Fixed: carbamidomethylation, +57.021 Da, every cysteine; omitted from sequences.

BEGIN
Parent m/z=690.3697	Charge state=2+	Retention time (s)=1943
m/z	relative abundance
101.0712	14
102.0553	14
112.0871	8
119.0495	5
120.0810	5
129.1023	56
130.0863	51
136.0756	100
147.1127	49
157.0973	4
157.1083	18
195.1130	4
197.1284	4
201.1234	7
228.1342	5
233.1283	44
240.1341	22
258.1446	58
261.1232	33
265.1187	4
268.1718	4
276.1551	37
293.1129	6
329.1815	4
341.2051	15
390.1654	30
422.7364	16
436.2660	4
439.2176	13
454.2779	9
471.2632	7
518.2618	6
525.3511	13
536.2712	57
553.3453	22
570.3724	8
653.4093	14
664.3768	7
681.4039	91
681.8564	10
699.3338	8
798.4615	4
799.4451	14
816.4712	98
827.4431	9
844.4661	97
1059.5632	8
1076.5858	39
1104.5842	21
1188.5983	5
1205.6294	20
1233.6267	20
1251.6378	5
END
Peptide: RPVTVQYPYEK (99%)
Elemental formula: C64H98N16O18
Monoisotopic mass: 1378.7245 Da
Matched intensity: 92%
Backbone bonds with an ion: 7 of 10
From protein: NAD(P)H-quinone oxidoreductase subunit I (ndhI, Q31NJ5)
Precursor neutral mass: 1378.725 Da
Order not fixed by the main ion series: R1-T4
Peak annotations:
101.0712	immonium Q
102.0553	immonium E
112.0871	immonium R-NH3
129.1023	y1-H2O
130.0863	y1-NH3
136.0756	immonium Y
147.1127	y1
197.1284	internal-PV
201.1234	internal-VT
228.1342	internal-VQ
233.1283	internal-YP-CO
258.1446	y2-H2O
261.1232	internal-YP
265.1187	internal-YE-CO
268.1718	b5-H2O^2
276.1551	y2
293.1129	internal-YE
329.1815	internal-TVQ
341.2051	b6^2
390.1654	internal-PYE
422.7364	b7^2
436.2660	b4-H2O
439.2176	y3
454.2779	b4
471.2632	b8^2
518.2618	y4-H2O
525.3511	a5
536.2712	y4
553.3453	b5
653.4093	a6
664.3768	b6-NH3
681.4039	b6
681.8564	precursor-NH3^2
699.3338	y5
816.4712	a7
827.4431	b7-NH3
844.4661	b7
1076.5858	a9
1104.5842	b9
1205.6294	y10-H2O
1233.6267	b10

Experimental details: Species: Synechococcus elongatus PCC 7942 = FACHB-805. Isolated thylakoid membranes digested in-solution with trypsin (Rapigest, ammonium bicarbonate), C18 StageTip desalting; nanoLC-MS/MS on a Q Exactive in data-dependent top-10 mode; label-free quantification in Progenesis QI. Recorded for this sample: strain: PCC 7942; material: isolated thylakoid membranes; genotype: wild type; medium: BG11; treatment: growth light (40 µmol photons m-2 s-1); time: 14 days. Cleaved with trypsin. The data come from Q Exactive.